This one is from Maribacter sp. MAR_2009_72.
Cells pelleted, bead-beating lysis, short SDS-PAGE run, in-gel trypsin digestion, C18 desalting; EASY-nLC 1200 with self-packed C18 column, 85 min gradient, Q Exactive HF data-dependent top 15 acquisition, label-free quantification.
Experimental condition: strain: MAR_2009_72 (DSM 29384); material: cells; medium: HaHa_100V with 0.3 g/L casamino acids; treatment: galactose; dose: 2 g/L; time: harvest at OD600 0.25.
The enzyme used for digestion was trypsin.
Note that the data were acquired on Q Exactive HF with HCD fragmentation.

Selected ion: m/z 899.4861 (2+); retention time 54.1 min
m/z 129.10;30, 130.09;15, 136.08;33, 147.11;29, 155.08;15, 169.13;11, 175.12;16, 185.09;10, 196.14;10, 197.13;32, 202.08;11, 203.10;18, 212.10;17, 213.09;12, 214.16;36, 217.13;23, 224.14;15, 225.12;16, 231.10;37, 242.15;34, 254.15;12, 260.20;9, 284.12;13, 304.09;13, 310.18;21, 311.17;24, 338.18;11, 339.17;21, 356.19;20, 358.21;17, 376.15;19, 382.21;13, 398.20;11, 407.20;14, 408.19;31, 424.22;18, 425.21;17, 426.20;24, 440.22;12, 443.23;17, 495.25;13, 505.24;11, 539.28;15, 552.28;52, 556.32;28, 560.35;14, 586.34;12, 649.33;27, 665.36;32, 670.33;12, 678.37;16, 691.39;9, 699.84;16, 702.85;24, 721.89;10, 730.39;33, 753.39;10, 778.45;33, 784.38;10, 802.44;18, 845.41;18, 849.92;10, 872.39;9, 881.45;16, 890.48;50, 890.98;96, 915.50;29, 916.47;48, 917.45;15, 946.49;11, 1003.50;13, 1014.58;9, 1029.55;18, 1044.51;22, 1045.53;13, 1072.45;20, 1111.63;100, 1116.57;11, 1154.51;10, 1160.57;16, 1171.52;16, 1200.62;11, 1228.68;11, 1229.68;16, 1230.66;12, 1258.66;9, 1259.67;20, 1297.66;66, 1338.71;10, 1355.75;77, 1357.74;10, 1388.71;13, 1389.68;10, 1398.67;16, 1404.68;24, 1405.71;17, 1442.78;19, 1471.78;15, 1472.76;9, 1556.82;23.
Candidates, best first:
1. QLNSPFPVHLIGANYK [0.99]
Theoretical neutral mass: 1796.9574 Da
Error: +0.2 ppm
Bonds covered: 13 of 15
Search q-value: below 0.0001
Precursor neutral mass: 1796.958 Da
Fragment annotation: 129.10 y1-H2O; 130.09 y1-NH3; 136.08 immonium Y; 147.11 y1; 169.13 int. PV-CO; 185.09 int. SP; 197.13 int. PV; 202.08 int. NS; 214.16 a2; 224.14 b2-H2O; 225.12 b2-NH3; 242.15 b2; 310.18 y2; 338.18 b3-H2O; 339.17 b3-NH3; 356.19 b3; 424.22 y3; 425.21 b4-H2O; 426.20 b4-NH3; 443.23 b4; 495.25 y4; 552.28 y5; 556.32 y10 2+; 560.35 int. PVHLI; 665.36 y6; 670.33 b6-NH3; 678.37 y12 2+; 691.39 int. PFPVHL; 721.89 y13 2+; 778.45 y7; 890.48 parent-H2O 2+; 890.98 parent-NH3 2+; 915.50 y8; 1003.50 b9-NH3; 1014.58 y9; 1111.63 y10; 1228.68 b11-H2O; 1229.68 b11-NH3; 1338.71 y12-NH3; 1355.75 y12; 1357.74 b13-NH3; 1442.78 y13; 1471.78 b14-NH3; 1556.82 y14